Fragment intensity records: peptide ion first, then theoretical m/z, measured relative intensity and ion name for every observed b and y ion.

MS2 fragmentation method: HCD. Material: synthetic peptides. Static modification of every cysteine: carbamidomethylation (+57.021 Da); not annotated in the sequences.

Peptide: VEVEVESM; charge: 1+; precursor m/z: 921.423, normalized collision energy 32
150.0583 | 5 (y1)
229.1183 | 100 (b2)
237.0903 | 9 (y2)
328.1867 | 42 (b3)
366.1329 | 2 (y3)
457.2293 | 44 (b4)
556.2977 | 5 (b5)

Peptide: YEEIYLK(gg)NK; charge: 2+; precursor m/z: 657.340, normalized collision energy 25
147.1128 | 4 (y1)
261.1557 | 13 (y2)
293.1132 | 70 (b2)
390.2242 | 2 (y5^2)
422.1558 | 65 (b3)
446.7662 | 1 (y6^2)
503.2936 | 29 (y3)
511.2875 | 5 (y7^2)
535.2399 | 18 (b4)
575.8088 | 3 (y8^2)
616.3777 | 39 (y4)
698.3032 | 8 (b5)
779.4410 | 100 (y5)
811.3873 | 4 (b6)
892.5251 | 44 (y6)
1021.5677 | 74 (y7)
1053.5251 | 5 (b7)
1150.6102 | 10 (y8)
1167.5681 | 3 (b8)

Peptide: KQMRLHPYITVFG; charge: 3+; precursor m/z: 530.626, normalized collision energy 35
223.1077 | 100 (y2)
397.7263 | 12 (b6^2)
446.2527 | 15 (b7^2)
527.7844 | 66 (b8^2)
544.3024 | 1 (b4)
584.3264 | 42 (b9^2)
634.8502 | 42 (b10^2)
657.3865 | 3 (b5)
684.3845 | 19 (b11^2)
794.4454 | 34 (b6)
1054.5615 | 1 (b8)

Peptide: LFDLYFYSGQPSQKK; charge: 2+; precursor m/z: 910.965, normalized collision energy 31
147.1128 | 3 (y1)
261.1598 | 16 (b2)
275.2078 | 7 (y2)
376.1867 | 100 (b3)
403.2664 | 3 (y3)
489.2708 | 15 (b4)
511.7669 | 1 (y9^2)
585.3011 | 4 (y10^2)
587.3511 | 59 (y5)
652.3341 | 10 (b5)
666.8328 | 6 (y11^2)
715.4097 | 2 (y6)
723.3748 | 6 (y12^2)
772.4312 | 19 (y7)
780.8883 | 6 (y13^2)
799.4025 | 4 (b6)
854.4225 | 8 (y14^2)
859.4632 | 36 (y8)
962.4658 | 2 (b7)
1022.5266 | 43 (y9)
1169.5950 | 50 (y10)
1234.5779 | 1 (b10)
1332.6583 | 27 (y11)
1445.7423 | 4 (y12)
1560.7693 | 7 (y13)

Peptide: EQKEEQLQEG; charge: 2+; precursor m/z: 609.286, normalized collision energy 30
205.0819 | 59 (y2)
258.1085 | 100 (b2)
333.1405 | 59 (y3)
386.6772 | 13 (b6^2)
443.2193 | 21 (b7^2)
446.2245 | 21 (y4)
507.2485 | 10 (b8^2)
515.2460 | 33 (b4)
772.3472 | 49 (b6)
885.4312 | 67 (b7)
960.4633 | 51 (y8)
1013.4898 | 31 (b8)

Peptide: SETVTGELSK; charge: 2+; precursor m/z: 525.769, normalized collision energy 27
147.1128 | 3 (y1)
217.0819 | 63 (b2)
234.1448 | 8 (y2)
318.1296 | 25 (b3)
347.2289 | 6 (y3)
417.1980 | 3 (b4)
417.7320 | 4 (y8^2)
476.2715 | 2 (y4)
518.2457 | 3 (b5)
533.2930 | 26 (y5)
634.3406 | 90 (y6)
733.4091 | 38 (y7)
834.4567 | 100 (y8)

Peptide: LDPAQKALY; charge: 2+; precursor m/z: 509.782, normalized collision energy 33
182.0812 | 33 (y1)
229.1183 | 16 (b2)
295.1652 | 9 (y2)
395.7265 | 100 (y7^2)
397.2082 | 2 (b4)
453.2400 | 2 (y8^2)
494.2973 | 8 (y4)
622.3559 | 11 (y5)
693.3930 | 16 (y6)
724.3988 | 10 (b7)
790.4457 | 22 (y7)
837.4828 | 5 (b8)
905.4727 | 1 (y8)

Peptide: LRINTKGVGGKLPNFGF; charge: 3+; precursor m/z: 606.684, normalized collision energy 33
166.0863 | 100 (y1)
223.1077 | 61 (y2)
270.1924 | 17 (b2)
363.7347 | 15 (b6^2)
370.1761 | 16 (y3)
392.2454 | 44 (b7^2)
441.7796 | 33 (b8^2)
470.2903 | 3 (b9^2)
497.3195 | 33 (b4)
562.8486 | 46 (b11^2)
581.2719 | 72 (y5)
598.3671 | 69 (b5)
619.3906 | 92 (b12^2)
667.9170 | 10 (b13^2)
694.3559 | 13 (y6)
724.9384 | 39 (b14^2)
726.4621 | 47 (b6)
783.4835 | 23 (b7)
798.4727 | 18 (b15^2)
826.9834 | 11 (b16^2)
879.4723 | 10 (y8)
882.5519 | 5 (b8)
936.4938 | 49 (y9)
1035.5621 | 6 (y10)
1092.5836 | 21 (y11)
1237.7739 | 6 (b12)

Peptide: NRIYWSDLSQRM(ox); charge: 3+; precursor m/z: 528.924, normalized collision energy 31
166.0532 | 39 (y1)
269.1261 | 5 (y4^2)
271.1513 | 8 (b2)
322.1544 | 12 (y2)
325.6682 | 7 (y5^2)
367.1927 | 6 (b5^2)
384.2354 | 17 (b3)
410.7086 | 4 (b6^2)
426.6976 | 2 (y7^2)
450.2129 | 31 (y3)
468.2221 | 3 (b7^2)
537.2449 | 100 (y4)
547.2987 | 66 (b4)
650.3290 | 26 (y5)
710.3600 | 7 (b11^2)
733.3780 | 23 (b5)
765.3560 | 31 (y6)
820.4100 | 13 (b6)
852.3880 | 17 (y7)
935.4370 | 65 (b7)
1048.5210 | 3 (b8)

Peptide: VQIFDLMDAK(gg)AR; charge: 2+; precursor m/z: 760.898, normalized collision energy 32
175.1190 | 7 (y1)
228.1343 | 100 (b2)
246.1561 | 4 (y2)
341.2183 | 22 (b3)
488.2867 | 9 (b4)
559.3311 | 27 (y4)
590.7926 | 2 (y9^2)
603.3137 | 3 (b5)
674.3580 | 27 (y5)
716.3978 | 3 (b6)
805.3985 | 39 (y6)
918.4825 | 37 (y7)
1033.5023 | 53 (b9)
1180.5779 | 89 (y9)
1293.6620 | 68 (y10)

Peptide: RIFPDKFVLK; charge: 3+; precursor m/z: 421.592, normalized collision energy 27
147.1128 | 89 (y1)
209.1341 | 1 (b3^2)
253.6705 | 7 (y4^2)
257.6605 | 2 (b4^2)
260.1969 | 38 (y2)
270.1924 | 39 (b2)
315.1739 | 2 (b5^2)
317.7180 | 30 (y5^2)
359.2653 | 18 (y3)
379.2214 | 2 (b6^2)
417.2609 | 100 (b3)
423.7578 | 19 (y7^2)
452.7556 | 22 (b7^2)
497.2920 | 2 (y8^2)
502.2898 | 21 (b8^2)
506.3337 | 37 (y4)
514.3137 | 2 (b4)
558.8318 | 11 (b9^2)
629.3406 | 43 (b5)
634.4286 | 9 (y5)
749.4556 | 8 (y6)
757.4355 | 11 (b6)
846.5084 | 6 (y7)
904.5040 | 3 (b7)
1003.5724 | 1 (b8)

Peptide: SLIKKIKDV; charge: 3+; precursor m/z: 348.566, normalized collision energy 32
118.0863 | 22 (y1)
201.1234 | 38 (b2)
233.1132 | 23 (y2)
301.6972 | 2 (y5^2)
314.2074 | 3 (b3)
361.2082 | 90 (y3)
365.7447 | 41 (y6^2)
406.2918 | 7 (b7^2)
422.2867 | 35 (y7^2)
463.8053 | 6 (b8^2)
474.2922 | 37 (y4)
478.8288 | 9 (y8^2)
602.3872 | 100 (y5)
683.4814 | 3 (b6)
730.4822 | 74 (y6)
843.5662 | 5 (y7)